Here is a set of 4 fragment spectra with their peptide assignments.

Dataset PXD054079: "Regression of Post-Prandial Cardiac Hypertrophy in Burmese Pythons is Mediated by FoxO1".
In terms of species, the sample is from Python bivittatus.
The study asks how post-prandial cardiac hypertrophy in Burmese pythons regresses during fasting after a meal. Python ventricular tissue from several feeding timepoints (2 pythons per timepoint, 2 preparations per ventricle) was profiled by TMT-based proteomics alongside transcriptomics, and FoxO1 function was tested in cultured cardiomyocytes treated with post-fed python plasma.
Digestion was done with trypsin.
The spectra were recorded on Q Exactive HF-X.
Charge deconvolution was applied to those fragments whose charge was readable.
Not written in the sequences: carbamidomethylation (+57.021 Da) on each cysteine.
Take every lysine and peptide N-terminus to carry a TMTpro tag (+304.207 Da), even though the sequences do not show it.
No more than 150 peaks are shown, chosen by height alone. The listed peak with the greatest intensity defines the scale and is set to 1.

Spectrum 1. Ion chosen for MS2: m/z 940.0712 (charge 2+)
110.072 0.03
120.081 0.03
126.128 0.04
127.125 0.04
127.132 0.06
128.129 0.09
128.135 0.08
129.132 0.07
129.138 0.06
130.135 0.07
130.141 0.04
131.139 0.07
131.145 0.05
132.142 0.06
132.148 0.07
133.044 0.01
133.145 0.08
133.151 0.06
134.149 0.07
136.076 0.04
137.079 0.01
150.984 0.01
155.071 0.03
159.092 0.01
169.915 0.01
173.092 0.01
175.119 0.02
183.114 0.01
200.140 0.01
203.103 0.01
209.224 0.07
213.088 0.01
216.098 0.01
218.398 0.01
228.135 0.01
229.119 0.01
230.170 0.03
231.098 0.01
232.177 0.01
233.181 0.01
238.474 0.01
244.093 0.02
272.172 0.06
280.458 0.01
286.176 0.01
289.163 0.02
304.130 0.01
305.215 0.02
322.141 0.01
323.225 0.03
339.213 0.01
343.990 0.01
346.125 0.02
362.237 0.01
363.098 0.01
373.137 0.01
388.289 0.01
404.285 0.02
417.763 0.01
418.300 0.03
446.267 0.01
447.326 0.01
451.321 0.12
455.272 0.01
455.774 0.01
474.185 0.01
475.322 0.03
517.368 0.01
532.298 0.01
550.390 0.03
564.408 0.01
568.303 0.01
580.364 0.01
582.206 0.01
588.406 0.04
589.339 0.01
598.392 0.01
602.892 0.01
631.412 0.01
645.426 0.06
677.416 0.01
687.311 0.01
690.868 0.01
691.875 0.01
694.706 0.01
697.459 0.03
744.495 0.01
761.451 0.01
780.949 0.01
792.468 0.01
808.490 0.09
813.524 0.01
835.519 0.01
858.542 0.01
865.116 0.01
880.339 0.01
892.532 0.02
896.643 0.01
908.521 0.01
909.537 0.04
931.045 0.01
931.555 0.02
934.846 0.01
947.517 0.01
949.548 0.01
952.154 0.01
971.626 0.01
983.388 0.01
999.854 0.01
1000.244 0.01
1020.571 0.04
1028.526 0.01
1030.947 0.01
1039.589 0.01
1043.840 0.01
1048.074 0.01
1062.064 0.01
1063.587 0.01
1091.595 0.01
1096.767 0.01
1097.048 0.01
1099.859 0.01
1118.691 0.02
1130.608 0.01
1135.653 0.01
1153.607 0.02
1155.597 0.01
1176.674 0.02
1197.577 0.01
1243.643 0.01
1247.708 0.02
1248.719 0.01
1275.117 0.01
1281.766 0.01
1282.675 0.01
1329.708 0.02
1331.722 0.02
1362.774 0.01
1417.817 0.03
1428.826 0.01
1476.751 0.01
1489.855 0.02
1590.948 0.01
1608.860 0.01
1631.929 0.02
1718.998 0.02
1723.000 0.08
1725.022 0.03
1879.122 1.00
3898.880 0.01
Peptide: LVNINLFYFK
Conf.: good, 90%
Close rivals: none
Chemical formula: C80[13C]14H145N15[15N]4O20 | Error: +0.8 ppm | Order not fixed by the main ion series: none
Peaks accounted for: imm F = 120.081; tag reporter = 126.128; tag reporter = 127.125; tag reporter = 127.132; tag reporter = 128.129; tag reporter = 128.135; tag reporter = 129.132; tag reporter = 129.138; tag reporter = 130.135; tag reporter = 130.141; tag reporter = 131.139; tag reporter = 131.145; tag reporter = 132.142; tag reporter = 132.148; tag reporter = 133.145; tag reporter = 133.151; tag reporter = 134.149; imm Y = 136.076; imm Y M+1 = 137.079; cleaved tag = 305.215; b1 = 418.300; y1 = 451.321; b2 = 517.368; y2 = 598.392; b3 = 631.412; b4 = 744.495; y3 = 761.451; b5 = 858.542; y4 = 908.521; parent-NH3^2+ = 931.555; b6 = 971.626; b7 = 1118.691; y6 = 1135.653; b8 = 1281.766; y8 = 1362.774; b9 = 1428.826

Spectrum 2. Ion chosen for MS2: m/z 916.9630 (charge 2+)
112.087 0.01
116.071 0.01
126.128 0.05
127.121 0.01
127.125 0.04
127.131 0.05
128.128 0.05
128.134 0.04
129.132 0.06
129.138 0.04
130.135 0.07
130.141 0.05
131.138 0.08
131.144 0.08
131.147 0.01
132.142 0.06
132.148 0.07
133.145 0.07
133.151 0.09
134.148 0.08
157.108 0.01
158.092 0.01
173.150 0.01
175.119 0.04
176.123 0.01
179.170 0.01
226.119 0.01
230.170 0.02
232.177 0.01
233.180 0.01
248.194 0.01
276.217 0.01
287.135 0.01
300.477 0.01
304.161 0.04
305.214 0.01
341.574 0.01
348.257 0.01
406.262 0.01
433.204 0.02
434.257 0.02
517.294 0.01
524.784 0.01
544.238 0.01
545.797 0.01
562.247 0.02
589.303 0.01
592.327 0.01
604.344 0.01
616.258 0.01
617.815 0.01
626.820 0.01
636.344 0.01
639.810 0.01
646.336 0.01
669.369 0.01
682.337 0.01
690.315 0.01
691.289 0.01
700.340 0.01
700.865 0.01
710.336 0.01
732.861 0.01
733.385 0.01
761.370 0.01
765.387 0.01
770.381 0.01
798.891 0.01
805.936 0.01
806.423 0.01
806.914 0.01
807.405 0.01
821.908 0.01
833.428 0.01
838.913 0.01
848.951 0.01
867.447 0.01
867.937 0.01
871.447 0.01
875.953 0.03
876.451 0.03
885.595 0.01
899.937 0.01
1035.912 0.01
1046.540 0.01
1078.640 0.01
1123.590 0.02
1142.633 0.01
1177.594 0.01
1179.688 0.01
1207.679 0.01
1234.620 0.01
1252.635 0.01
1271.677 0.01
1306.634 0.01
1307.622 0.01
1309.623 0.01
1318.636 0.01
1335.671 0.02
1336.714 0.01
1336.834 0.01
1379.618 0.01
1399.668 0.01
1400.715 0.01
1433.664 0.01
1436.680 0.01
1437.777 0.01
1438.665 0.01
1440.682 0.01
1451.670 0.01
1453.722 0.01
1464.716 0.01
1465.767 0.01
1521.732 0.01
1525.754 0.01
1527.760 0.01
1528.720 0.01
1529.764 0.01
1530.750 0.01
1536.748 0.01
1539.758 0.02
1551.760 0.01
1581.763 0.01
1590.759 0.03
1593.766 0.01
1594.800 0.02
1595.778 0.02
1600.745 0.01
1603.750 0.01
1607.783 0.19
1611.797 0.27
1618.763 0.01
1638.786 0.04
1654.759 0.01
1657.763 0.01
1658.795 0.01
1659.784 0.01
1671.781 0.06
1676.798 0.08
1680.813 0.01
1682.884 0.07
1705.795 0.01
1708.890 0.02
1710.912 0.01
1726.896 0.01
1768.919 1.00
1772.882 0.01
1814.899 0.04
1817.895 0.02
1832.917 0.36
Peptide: EM[Oxidation]EKEEEER
Conf.: good, 90%
Close rivals: none
Chemical formula: C63[13C]14H127N15[15N]4O29S | Error: -0.2 ppm | Order not fixed by the main ion series: none
Peaks accounted for: imm R-NH3 = 112.087; tag reporter = 126.128; tag reporter = 127.121; tag reporter = 127.125; tag reporter = 127.131; tag reporter = 128.128; tag reporter = 128.134; tag reporter = 129.132; tag reporter = 129.138; tag reporter = 130.135; tag reporter = 130.141; tag reporter = 131.138; tag reporter = 131.144; tag reporter = 131.147; tag reporter = 132.142; tag reporter = 132.148; tag reporter = 133.145; tag reporter = 133.151; tag reporter = 134.148; y1-H2O = 157.108; y1-NH3 = 158.092; y1 = 175.119; y1 M+1 = 176.123; y2-NH3 = 287.135; y2 = 304.161; cleaved tag = 305.214; a1 = 406.262; y3 = 433.204; b1 = 434.257; b2-CH4SO = 517.294; y4-H2O = 544.238; y4 = 562.247; y7-H2O^2+ = 617.815; y7^2+ = 626.820; b5^2+ = 636.344; b3-CH4SO = 646.336; a3 = 682.337; y5 = 691.289; y8^2+ = 700.340; b6^2+ = 700.865; b3 = 710.336; b7^2+ = 765.387; b4-CH4SO = 1078.640; y6 = 1123.590; b4 = 1142.633; b5-CH4SO = 1207.679; y7-H2O = 1234.620; y7 = 1252.635; b5 = 1271.677; y8-CH4SO = 1335.671; y8 = 1399.668; b6 = 1400.715; b7-CH4SO = 1465.767; b7 = 1529.764; b8-CH4SO = 1594.800; b8 = 1658.795; b8 M+1 = 1659.784; parent = 1832.917

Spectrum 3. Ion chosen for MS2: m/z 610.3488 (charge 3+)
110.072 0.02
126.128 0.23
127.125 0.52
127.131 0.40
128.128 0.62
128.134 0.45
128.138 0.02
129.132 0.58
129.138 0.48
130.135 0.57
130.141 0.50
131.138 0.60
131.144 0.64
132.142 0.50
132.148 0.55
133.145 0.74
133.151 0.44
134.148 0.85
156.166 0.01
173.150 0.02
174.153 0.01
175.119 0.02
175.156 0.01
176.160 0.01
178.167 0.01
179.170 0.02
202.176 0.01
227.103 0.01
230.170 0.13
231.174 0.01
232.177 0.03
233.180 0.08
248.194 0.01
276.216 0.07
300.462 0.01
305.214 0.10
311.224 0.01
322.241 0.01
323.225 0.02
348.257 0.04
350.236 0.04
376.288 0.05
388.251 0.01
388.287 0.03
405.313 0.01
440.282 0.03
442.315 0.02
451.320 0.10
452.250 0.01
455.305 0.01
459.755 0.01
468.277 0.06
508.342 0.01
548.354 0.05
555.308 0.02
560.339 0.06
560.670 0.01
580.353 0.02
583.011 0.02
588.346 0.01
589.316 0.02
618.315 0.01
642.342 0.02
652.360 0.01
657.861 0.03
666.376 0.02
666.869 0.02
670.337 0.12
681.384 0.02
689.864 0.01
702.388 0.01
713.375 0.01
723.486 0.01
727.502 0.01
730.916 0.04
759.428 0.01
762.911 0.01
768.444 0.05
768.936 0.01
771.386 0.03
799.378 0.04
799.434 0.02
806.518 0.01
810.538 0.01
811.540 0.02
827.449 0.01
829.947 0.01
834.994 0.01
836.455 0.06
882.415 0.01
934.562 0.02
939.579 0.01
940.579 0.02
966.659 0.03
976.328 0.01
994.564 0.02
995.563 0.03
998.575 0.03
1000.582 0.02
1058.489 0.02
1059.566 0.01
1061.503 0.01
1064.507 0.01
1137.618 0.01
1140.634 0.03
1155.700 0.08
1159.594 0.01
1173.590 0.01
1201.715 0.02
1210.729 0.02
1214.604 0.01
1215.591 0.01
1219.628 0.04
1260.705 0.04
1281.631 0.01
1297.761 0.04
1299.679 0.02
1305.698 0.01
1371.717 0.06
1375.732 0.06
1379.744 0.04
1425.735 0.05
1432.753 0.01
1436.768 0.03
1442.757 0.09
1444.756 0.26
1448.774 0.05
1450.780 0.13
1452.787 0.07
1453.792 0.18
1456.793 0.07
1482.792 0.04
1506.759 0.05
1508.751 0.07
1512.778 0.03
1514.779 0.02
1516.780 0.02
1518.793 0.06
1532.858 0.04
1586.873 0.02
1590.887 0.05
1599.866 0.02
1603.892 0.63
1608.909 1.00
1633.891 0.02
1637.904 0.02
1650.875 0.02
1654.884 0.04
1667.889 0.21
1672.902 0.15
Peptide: YSDEM[Oxidation]KK
Conf.: good, 90%
Close rivals: none
Chemical formula: C62[13C]21H136N12[15N]6O24S | Error: +1.3 ppm | Order not fixed by the main ion series: none
Peaks accounted for: tag reporter = 126.128; tag reporter = 127.125; tag reporter = 127.131; tag reporter = 128.128; tag reporter = 128.134; tag reporter = 128.138; tag reporter = 129.132; tag reporter = 129.138; tag reporter = 130.135; tag reporter = 130.141; tag reporter = 131.138; tag reporter = 131.144; tag reporter = 132.142; tag reporter = 132.148; tag reporter = 133.145; tag reporter = 133.151; tag reporter = 134.148; cleaved tag = 305.214; a1 = 440.282; y2^2+ = 442.315; y1 = 451.320; b1 = 468.277; y4-CH4SO^2+ = 548.354; b2 = 555.308; y4^2+ = 580.353; a3 = 642.342; b3 = 670.337; y6^2+ = 681.384; b6^2+ = 689.864; a4 = 771.386; b4 = 799.378; b5-CH4SO = 882.415; y3-CH4SO = 966.659; y5-CH4SO = 1210.729; y6-CH4SO = 1297.761

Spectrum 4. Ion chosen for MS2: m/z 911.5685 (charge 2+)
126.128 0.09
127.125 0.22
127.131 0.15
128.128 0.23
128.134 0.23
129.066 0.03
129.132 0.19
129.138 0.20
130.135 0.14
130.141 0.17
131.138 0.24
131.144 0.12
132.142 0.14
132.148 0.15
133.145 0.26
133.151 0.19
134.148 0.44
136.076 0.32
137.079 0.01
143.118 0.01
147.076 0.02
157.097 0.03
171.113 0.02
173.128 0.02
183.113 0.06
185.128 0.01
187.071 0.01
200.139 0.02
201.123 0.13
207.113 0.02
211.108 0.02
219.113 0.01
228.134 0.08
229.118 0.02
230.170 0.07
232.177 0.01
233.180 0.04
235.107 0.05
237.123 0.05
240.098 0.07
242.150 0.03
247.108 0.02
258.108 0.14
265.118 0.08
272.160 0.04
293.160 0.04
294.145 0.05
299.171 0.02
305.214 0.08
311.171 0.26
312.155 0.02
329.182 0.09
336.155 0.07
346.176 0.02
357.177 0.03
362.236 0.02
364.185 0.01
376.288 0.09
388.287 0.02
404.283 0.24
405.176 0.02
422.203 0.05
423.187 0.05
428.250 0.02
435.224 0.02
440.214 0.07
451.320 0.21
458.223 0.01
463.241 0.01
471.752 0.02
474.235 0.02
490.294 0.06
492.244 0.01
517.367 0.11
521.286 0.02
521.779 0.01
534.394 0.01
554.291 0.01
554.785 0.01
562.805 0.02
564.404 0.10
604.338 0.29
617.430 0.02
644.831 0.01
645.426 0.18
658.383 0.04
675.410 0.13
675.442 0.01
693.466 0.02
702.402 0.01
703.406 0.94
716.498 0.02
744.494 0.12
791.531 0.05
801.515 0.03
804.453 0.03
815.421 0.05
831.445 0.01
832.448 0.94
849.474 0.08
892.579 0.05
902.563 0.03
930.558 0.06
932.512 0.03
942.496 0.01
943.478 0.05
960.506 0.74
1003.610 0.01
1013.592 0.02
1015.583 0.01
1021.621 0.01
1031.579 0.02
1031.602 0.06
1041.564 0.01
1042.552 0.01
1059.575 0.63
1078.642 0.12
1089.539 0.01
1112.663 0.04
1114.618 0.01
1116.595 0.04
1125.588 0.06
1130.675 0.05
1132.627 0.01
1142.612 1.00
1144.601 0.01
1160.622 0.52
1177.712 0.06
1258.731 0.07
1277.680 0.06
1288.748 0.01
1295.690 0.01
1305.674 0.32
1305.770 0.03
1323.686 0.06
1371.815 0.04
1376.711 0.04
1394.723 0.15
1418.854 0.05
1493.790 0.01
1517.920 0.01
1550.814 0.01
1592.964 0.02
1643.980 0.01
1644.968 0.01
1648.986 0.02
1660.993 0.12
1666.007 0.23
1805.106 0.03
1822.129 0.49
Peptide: VLQVGETVQIK
Conf.: firm, 99%
Close rivals: none
Chemical formula: C70[13C]14H146N16[15N]4O23 | Error: +0.2 ppm | Order not fixed by the main ion series: none
Peaks accounted for: tag reporter = 126.128; tag reporter = 127.125; tag reporter = 127.131; tag reporter = 128.128; tag reporter = 128.134; tag reporter = 129.132; tag reporter = 129.138; tag reporter = 130.135; tag reporter = 130.141; tag reporter = 131.138; tag reporter = 131.144; tag reporter = 132.142; tag reporter = 132.148; tag reporter = 133.145; tag reporter = 133.151; tag reporter = 134.148; cleaved tag = 305.214; a1 = 376.288; b1 = 404.283; y1 = 451.320; b2 = 517.367; y2 = 564.404; a3 = 617.430; b3 = 645.426; y3-NH3 = 675.442; a4 = 716.498; b4 = 744.494; y4 = 791.531; b5 = 801.515; y5 = 892.579; parent-H2O^2+ = 902.563; b6 = 930.558; y6-H2O = 1003.610; b7-H2O = 1013.592; y6 = 1021.621; b7 = 1031.602; y7 = 1078.642; b8-H2O = 1112.663; b8 = 1130.675; y8 = 1177.712; b9 = 1258.731; y9-NH3 = 1288.748; y9 = 1305.770; b10 = 1371.815; y10 = 1418.854; parent = 1822.129